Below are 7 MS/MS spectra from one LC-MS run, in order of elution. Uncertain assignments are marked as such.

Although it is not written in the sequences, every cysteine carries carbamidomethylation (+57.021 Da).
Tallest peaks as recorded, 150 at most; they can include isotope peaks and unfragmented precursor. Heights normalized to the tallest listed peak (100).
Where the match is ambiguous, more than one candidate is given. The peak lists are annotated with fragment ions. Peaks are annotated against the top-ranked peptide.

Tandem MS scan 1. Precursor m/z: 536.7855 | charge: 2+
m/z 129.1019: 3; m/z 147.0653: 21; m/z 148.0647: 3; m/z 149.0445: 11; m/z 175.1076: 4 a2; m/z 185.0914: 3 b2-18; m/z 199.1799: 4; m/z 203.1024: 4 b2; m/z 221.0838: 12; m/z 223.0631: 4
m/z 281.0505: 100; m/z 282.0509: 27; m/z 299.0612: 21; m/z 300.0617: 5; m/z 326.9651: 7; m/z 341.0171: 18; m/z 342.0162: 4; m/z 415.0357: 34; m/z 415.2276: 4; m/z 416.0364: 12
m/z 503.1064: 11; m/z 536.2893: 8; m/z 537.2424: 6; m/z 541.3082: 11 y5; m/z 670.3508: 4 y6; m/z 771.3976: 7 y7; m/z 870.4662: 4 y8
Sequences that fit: {"TTVTEPAPTR": "good, 90%"}
PTMs: none
Cleavages seen: 4 of 9
Residues the ladder does not order: P6-R10

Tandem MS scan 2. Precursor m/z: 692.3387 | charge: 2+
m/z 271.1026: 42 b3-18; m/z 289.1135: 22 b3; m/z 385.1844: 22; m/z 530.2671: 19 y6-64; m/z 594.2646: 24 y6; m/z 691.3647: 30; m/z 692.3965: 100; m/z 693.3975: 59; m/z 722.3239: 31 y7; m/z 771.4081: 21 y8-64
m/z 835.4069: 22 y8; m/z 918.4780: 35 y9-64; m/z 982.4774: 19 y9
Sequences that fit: {"SNSIFLQGM[Oxidation]AGSR": "good, 90%"}
PTMs: oxidation on M9
Cleavages seen: 5 of 12
Residues the ladder does not order: S1-S3, G8-R13

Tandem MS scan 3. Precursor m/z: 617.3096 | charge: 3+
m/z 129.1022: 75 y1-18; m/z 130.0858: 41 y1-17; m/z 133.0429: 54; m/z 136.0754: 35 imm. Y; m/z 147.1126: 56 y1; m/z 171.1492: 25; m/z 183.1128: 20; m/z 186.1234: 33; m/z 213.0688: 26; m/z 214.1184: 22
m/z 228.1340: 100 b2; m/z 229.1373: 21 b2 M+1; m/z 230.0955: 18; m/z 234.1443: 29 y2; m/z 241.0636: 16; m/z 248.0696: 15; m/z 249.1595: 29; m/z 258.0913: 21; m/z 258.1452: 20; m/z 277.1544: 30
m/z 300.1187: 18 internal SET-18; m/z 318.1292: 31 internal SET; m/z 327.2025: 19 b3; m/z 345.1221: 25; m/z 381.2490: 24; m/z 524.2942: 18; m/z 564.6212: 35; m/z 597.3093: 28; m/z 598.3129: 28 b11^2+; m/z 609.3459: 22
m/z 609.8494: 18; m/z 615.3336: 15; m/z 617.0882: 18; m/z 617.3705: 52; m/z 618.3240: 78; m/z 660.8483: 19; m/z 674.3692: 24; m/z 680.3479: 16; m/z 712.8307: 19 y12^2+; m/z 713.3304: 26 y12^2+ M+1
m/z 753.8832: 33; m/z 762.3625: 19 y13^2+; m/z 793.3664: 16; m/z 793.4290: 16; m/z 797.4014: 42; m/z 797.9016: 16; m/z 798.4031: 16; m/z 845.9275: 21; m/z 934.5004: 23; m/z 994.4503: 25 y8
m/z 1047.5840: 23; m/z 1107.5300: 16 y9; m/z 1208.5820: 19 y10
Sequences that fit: {"INVVSETITTHEYESK": "tentative, 50%", "INVVSETLTTHEYESK": "tentative, 50%"}
These differ only by I and L, which have the same mass.

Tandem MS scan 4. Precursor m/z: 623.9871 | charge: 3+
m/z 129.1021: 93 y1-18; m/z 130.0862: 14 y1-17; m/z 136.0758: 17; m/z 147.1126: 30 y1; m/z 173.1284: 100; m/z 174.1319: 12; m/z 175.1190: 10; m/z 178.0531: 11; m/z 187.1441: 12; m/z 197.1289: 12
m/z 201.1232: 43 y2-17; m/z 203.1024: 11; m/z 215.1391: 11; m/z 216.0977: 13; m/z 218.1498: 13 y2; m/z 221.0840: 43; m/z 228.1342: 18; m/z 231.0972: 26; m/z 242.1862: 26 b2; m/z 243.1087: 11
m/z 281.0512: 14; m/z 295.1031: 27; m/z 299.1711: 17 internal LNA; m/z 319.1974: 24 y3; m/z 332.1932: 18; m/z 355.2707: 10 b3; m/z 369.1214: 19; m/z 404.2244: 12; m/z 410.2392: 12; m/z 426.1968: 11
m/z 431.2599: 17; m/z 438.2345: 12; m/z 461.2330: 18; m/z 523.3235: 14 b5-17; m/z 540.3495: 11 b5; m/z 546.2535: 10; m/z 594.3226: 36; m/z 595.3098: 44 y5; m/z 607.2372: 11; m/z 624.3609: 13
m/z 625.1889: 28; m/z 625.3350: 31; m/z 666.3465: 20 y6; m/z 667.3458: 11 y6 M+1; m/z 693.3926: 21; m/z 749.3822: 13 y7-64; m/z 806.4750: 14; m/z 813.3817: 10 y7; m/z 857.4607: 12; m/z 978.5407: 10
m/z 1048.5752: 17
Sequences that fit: {"LKLNAIEQM[Oxidation]M[Oxidation]AFETAK": "firm, 99%"}
PTMs: oxidation on M9 and oxidation on M10
Cleavages seen: 9 of 15
Residues the ladder does not order: L1-K2, N4-A5, I6-M9, F12-E13
Further peaks fit a co-eluting peptide: SIAGNLVYVQGK [z=2] - 332.1932 is y3, 431.2599 is y4, 594.3226 is y5, 693.3926 is y6, 806.4750 is y7, 1048.5752 is y10

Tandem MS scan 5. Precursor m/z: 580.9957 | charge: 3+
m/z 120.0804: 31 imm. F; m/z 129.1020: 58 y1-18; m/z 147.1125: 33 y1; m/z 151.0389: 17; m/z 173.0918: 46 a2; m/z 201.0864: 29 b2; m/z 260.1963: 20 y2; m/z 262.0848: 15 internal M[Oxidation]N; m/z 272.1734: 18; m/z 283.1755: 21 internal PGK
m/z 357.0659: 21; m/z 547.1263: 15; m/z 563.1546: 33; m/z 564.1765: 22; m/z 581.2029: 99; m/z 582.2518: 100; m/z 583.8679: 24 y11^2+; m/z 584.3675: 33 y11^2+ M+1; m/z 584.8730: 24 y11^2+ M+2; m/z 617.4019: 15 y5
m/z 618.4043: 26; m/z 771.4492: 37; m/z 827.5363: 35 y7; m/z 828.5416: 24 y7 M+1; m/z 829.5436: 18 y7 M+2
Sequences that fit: {"AEM[Oxidation]NIGPGKPLPLFLK": "good, 90%"}
PTMs: oxidation on M3
Cleavages seen: 6 of 15
Residues the ladder does not order: A1-E2, M3-I5, G6-K9, P10-L11, P12-F14

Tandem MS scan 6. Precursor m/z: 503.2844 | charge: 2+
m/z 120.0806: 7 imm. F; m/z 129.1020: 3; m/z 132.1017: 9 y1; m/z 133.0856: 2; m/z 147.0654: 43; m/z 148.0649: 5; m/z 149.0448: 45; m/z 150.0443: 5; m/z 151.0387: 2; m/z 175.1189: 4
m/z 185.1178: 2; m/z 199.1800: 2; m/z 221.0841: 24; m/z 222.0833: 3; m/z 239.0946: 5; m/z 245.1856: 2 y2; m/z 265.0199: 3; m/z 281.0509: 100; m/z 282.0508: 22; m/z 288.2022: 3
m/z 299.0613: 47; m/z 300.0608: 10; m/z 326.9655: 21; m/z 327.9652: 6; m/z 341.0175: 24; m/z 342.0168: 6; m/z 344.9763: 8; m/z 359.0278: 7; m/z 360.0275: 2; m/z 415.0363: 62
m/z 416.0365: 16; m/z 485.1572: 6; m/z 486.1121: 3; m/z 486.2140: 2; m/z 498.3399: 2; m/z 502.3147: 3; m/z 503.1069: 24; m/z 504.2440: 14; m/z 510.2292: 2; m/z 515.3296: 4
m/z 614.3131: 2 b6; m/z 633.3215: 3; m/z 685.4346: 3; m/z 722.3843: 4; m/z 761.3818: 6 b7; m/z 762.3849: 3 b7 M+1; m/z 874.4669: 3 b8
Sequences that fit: {"GAKLEDFLI": "good, 90%"}
PTMs: none
Cleavages seen: 3 of 8
Residues the ladder does not order: G1-D6

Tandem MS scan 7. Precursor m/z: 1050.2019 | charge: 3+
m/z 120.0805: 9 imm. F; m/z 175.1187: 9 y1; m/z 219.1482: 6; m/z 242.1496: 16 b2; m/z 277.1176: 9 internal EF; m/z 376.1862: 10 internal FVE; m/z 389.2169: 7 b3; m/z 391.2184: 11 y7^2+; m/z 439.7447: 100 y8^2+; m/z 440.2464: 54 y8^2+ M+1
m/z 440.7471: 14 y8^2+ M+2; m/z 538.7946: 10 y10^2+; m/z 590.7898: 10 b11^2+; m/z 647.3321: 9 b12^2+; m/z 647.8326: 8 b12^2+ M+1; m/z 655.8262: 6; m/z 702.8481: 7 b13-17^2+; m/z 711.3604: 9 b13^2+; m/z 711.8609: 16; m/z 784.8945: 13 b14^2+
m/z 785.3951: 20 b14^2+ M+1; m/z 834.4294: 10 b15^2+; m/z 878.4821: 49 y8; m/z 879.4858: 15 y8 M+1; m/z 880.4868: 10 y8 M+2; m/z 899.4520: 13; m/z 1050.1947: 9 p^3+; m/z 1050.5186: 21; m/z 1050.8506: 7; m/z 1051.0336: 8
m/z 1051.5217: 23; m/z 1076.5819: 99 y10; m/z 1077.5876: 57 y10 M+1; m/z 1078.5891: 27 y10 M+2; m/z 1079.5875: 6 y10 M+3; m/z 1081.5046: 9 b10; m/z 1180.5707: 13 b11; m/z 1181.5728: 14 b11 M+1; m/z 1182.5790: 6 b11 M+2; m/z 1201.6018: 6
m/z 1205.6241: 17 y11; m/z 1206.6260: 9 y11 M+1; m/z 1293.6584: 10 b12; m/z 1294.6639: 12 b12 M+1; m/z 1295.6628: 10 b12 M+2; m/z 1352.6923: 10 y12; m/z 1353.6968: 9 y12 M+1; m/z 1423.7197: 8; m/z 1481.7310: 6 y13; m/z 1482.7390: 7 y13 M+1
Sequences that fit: {"IQFSQHGGPEVLQFVEFEPTPPGPQQVR": "firm, 99%"}
PTMs: none
Cleavages seen: 14 of 27
Residues the ladder does not order: I1-Q2, S4-E10, P19-T20, P22-V27

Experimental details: Sample details: material: biological traces on historical clothing; extract: SDS-PAGE single band, trypsin digest. Proteins were subjected to digestion with trypsin. The spectra were recorded on Orbitrap Astral.